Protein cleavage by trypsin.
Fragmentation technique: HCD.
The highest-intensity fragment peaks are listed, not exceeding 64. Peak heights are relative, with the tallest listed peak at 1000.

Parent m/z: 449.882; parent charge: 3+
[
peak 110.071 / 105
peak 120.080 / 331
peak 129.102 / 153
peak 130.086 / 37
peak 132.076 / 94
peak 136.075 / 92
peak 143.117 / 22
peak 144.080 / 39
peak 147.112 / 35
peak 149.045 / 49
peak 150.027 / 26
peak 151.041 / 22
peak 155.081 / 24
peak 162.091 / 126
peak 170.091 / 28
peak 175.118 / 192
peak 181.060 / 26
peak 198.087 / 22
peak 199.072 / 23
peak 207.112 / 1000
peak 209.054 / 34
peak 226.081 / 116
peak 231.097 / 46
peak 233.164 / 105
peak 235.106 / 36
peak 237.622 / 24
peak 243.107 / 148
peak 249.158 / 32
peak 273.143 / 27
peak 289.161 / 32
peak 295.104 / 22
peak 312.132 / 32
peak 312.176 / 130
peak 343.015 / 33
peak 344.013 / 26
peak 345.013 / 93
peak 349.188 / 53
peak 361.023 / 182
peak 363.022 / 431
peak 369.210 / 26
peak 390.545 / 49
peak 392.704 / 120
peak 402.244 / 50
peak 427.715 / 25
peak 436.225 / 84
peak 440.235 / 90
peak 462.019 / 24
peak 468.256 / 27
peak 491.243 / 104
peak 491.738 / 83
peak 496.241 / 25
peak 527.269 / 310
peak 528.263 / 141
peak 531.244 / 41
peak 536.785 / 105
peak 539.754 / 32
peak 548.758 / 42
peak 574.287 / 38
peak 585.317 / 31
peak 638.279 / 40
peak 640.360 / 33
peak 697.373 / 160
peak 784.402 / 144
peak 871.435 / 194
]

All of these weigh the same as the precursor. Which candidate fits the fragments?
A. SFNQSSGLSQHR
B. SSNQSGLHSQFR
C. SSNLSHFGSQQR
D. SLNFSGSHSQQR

A; SFNQSSGLSQHR. Per candidate, the matched b and y ions number 12 for A, 1 for B, 1 for C and 1 for D.

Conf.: 99%
Labelled peaks: Imm-H 110.071, Imm-F 120.080, y1 175.118, a2 207.112, b2 235.106, int NQ 243.107, y2 312.176, y6^2 349.188, y7^2 392.704, y8^2 436.225, y3 440.235, y9-H2O^2 491.243, y9-NH3^2 491.738, y4 527.269, y10-NH3^2 548.758, y5 640.360, y6 697.373, y7 784.402, y8 871.435